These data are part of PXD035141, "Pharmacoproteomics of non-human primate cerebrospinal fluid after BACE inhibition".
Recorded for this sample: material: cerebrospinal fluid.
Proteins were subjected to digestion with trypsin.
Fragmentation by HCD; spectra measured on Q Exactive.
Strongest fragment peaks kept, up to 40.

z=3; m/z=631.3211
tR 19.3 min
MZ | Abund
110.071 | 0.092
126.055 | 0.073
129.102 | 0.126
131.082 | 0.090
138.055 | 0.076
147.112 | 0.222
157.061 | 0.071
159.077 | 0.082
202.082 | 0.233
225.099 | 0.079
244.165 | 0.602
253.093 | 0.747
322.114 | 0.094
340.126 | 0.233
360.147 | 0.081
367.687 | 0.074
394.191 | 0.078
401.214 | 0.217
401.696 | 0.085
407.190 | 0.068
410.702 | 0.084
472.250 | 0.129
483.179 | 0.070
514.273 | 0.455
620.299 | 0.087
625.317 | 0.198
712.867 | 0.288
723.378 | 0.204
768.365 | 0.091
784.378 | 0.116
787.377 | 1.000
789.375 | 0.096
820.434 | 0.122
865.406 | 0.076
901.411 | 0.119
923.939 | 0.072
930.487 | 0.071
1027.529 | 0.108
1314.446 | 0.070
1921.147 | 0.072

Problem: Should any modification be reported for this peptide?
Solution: No modification to report.

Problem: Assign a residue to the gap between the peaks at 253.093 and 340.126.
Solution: Delta = 87.033; match: serine (S) (residue mass 87.032).

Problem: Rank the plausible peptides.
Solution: DHSKPVSNPSDNKELPK
Probability correct: 0.99

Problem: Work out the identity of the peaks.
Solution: 110.071 [Imm-H], 129.102 [y(1)-H2O+], 147.112 [y(1)+], 202.082 [int(SN)], 225.099 [a(2)+], 244.165 [y(2)+], 253.093 [b(2)+], 322.114 [b(3)-H2O+], 340.126 [b(3)+], 514.273 [y(9)++], 625.317 [parent-H2O+++], 712.867 [y(13)++], 768.365 [b(14)++], 820.434 [y(15)++], 865.406 [b(8)+], 930.487 [y(8)+], 1027.529 [y(9)+]

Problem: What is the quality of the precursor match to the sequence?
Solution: Error -1.1 ppm vs. calculated m/z 631.3218.

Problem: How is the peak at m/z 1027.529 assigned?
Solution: m/z 1027.529: y(9)+, the last 9 residues (PSDNKELPK), charge 1+.

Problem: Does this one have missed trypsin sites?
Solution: Yes, 1: after K13.